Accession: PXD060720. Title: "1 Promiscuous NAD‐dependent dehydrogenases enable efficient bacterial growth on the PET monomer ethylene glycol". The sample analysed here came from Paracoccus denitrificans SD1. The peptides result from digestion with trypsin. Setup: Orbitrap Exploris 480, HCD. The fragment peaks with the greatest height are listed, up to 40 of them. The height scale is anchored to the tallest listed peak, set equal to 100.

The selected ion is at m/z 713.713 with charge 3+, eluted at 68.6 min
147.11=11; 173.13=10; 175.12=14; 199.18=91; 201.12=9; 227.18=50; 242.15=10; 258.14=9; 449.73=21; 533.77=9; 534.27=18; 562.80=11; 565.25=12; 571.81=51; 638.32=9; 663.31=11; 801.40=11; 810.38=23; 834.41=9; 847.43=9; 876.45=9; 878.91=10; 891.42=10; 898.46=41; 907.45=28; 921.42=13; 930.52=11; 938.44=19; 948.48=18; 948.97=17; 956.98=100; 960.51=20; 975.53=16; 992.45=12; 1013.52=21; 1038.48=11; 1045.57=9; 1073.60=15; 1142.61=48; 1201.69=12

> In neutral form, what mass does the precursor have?
In daltons, 2138.117, from (m/z − 1.00728) × 3.

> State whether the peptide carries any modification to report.
None.

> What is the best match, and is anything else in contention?
IIVFSRDELKQFEMQQK
Probability correct: 0.99

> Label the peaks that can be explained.
147.11 = y(1); 199.18 = a(2); 227.18 = b(2); 258.14 = y(2)-NH3; 533.77 = y(8)++; 534.27 = y(4); 638.32 = y(15)+++; 663.31 = y(5); 810.38 = y(6); 907.45 = y(14)++; 921.42 = y(7)-NH3; 938.44 = y(7); 956.98 = y(15)++; 960.51 = b(8); 1013.52 = y(16)++; 1073.60 = b(9); 1201.69 = b(10)